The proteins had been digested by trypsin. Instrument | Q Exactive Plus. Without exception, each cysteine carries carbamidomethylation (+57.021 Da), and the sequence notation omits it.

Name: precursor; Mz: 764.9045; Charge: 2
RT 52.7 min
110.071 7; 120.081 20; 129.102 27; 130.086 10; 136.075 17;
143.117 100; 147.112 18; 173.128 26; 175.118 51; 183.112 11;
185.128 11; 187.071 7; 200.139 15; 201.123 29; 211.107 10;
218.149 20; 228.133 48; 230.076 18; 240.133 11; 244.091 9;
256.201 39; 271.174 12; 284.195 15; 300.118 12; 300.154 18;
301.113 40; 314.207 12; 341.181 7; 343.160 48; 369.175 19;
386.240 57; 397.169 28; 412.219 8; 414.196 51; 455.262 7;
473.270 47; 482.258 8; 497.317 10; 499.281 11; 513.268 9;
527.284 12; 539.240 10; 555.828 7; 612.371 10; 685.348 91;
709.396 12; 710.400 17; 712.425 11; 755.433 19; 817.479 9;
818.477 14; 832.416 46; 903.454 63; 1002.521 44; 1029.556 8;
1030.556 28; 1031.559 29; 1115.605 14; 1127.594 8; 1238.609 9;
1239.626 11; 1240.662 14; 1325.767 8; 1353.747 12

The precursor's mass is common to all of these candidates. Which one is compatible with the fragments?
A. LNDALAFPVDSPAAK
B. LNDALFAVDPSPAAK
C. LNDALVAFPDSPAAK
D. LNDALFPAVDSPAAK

Final answer: C, LNDALVAFPDSPAAK. A count of matched b and y ions gives 10 for A, 11 for B, 13 for C and 10 for D.

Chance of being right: 0.99
Assigned peaks: y1 (147.112), y2 (218.149), y4 (386.240), y5 (473.270), y7 (685.348), y8 (832.416), y9 (903.454), y10 (1002.521), y11 (1115.605), b2 (228.133), b3 (343.160), b4 (414.196), b5 (527.284), y1-H2O (129.102), y1-NH3 (130.086), y2-NH3 (201.123), y3-H2O (271.174), y5-H2O (455.262), b2-NH3 (211.107), b4-NH3 (397.169), a2 (200.139), internal AL (185.128), internal DA (187.071), internal ND (230.076), internal PAA (240.133), internal ALV (284.195), internal PDS (300.118), internal DAL (300.154), internal NDA (301.113), internal PDSPAA (539.240), F immonium (120.081)
Likely also present: INIRPDEISSIIR/2 at m/z 763.44, with y1 (175.118), b4 (497.317), b6 (709.396), y7 (817.479), y9 (1029.556)